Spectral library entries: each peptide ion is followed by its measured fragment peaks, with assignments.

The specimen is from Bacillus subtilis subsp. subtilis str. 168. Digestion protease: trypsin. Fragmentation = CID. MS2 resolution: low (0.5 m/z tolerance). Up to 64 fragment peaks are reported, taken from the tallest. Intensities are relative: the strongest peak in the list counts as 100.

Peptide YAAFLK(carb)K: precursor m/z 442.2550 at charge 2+
136.08 / 8.6
147.00 / 3.7 y1
207.06 / 30.5 a2
234.07 / 9.4
235.05 / 37.8 b2
243.15 / 2.0
261.19 / 2.3
262.08 / 3.9
267.16 / 2.4
288.13 / 2.4 b3-H2O
306.07 / 10.7 b3
318.14 / 4.8 y2
325.19 / 2.3
327.37 / 2.0
331.34 / 3.7
350.20 / 2.6
356.60 / 2.0
365.60 / 2.0
382.19 / 3.7
385.20 / 3.2
398.21 / 3.1
399.38 / 3.0
403.16 / 2.1
406.41 / 3.2
411.07 / 2.9
411.81 / 4.5
414.36 / 3.6
415.83 / 5.1
419.81 / 17.4
420.84 / 56.2
421.83 / 8.5
424.34 / 12.9
425.18 / 12.0
427.50 / 16.8
428.46 / 3.0
429.96 / 13.4
431.12 / 24.1 y3
432.97 / 37.9 parent-H2O^2
433.76 / 54.3
435.80 / 2.1
453.09 / 2.3 b4
459.28 / 3.8
527.18 / 2.7
541.64 / 2.1
555.14 / 4.5
555.88 / 2.7
568.12 / 2.1
570.41 / 2.8
576.47 / 2.3
578.26 / 23.9 y4
600.44 / 2.4
605.58 / 2.2
606.52 / 4.5
622.45 / 20.5
623.41 / 2.0
632.44 / 4.8
639.40 / 2.0
649.37 / 100.0 y5
650.50 / 5.3 y5 isotope
653.52 / 6.2
654.56 / 2.3
720.46 / 15.0 y6
737.46 / 3.4 b6
747.49 / 3.5
Match confidence: 90%

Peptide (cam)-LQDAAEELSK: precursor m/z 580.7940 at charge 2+
188.13 / 4.8
190.15 / 3.9
249.13 / 5.3
277.15 / 4.5
299.21 / 10.8 b2
414.23 / 10.0 b3
434.29 / 6.2
442.70 / 4.8
476.31 / 6.7 y4
484.27 / 4.3
485.37 / 5.7 b4
486.51 / 5.3
495.86 / 6.7 y9^2
502.07 / 4.4
506.45 / 5.0
515.06 / 4.4
516.39 / 3.6
519.15 / 4.0
523.21 / 5.1
528.06 / 8.6
534.08 / 4.4
535.19 / 4.1
535.86 / 3.5
536.75 / 6.7
537.53 / 10.3
540.62 / 5.0
542.43 / 9.3
545.60 / 4.9
549.84 / 8.1
550.58 / 8.7
551.70 / 5.7
552.47 / 3.8
554.56 / 5.0
556.03 / 8.4
558.53 / 39.1
559.40 / 33.1
560.41 / 4.6
562.17 / 9.4
563.15 / 20.8
564.00 / 9.4
565.07 / 3.7
565.99 / 30.1
566.89 / 4.4
568.73 / 7.5
569.67 / 11.1
571.62 / 42.2 parent-H2O^2
572.40 / 42.5
605.37 / 9.3 y5
676.39 / 18.6 y6
685.25 / 4.0
747.44 / 20.0 y7
775.84 / 3.8
786.67 / 3.5
796.30 / 4.2 b7-H2O
812.84 / 4.7
814.57 / 4.2
858.53 / 4.7
862.48 / 100.0 y8
863.59 / 10.1 y8 isotope
884.64 / 11.4
927.55 / 3.8 b8
971.66 / 10.8
973.54 / 8.6 y9-NH3
990.49 / 7.4 y9
Match confidence: 85%